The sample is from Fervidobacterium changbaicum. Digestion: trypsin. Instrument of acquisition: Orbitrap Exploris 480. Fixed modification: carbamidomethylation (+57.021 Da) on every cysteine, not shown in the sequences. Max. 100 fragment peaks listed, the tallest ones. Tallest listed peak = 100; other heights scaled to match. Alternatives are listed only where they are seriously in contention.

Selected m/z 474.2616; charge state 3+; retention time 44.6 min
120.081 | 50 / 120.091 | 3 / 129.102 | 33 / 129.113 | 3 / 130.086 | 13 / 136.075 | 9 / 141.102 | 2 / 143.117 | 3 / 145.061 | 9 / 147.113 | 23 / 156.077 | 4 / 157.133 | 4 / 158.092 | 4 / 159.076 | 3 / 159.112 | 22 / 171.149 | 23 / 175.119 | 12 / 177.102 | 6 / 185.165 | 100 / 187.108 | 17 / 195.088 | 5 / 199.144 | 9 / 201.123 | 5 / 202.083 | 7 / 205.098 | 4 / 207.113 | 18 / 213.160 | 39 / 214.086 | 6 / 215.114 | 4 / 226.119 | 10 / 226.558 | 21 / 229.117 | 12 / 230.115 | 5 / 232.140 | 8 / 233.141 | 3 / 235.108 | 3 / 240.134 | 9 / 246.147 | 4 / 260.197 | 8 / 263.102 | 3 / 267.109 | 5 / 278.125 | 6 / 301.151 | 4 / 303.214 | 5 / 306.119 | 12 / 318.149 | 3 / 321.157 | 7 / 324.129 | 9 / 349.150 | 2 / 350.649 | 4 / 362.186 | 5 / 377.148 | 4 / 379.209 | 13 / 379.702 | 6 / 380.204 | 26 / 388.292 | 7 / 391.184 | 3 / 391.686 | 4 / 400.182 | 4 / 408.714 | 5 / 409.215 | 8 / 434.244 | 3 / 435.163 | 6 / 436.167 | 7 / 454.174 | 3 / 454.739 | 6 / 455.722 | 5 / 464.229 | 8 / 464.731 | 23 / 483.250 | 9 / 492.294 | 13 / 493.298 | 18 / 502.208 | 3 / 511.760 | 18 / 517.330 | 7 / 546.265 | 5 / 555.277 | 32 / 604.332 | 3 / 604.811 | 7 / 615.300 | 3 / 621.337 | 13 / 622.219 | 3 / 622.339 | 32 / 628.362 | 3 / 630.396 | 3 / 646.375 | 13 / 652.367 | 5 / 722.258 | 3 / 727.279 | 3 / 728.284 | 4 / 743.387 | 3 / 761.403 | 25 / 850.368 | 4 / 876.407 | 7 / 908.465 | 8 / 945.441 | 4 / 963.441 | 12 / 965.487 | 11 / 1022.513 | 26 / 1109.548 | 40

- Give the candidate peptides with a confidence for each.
  IVVSGGFDEEKIK (prob. 99%)

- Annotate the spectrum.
  y(1)	147.113
y(2)	260.197
y(3)	388.292
y(4)	517.330
y(5)	646.375
y(6)	761.403
y(7)	908.465
y(7)++	454.739
y(8)	965.487
y(8)++	483.250
y(9)	1022.513
y(9)++	511.760
y(10)	1109.548
y(10)++	555.277
y(11)++	604.811
b(2)	213.160
y(1)-H2O	129.102
y(1)-NH3	130.086
y(5)-H2O	628.362
y(6)-H2O	743.387
a(2)	185.165
internal SG	145.061
internal VS-CO	159.112
internal VV-CO	171.149
internal GF-CO	177.102
internal VS	187.108
internal VV	199.144
internal SGG	202.083
internal GF	205.098
internal FD-CO	235.108
internal FD	263.102
internal VSGG	301.151
internal SGGF	349.150
internal GGFD	377.148
immonium F	120.081

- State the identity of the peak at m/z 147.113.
  m/z 147.113 corresponds to y(1), i.e. the last residue (K), charge 1+.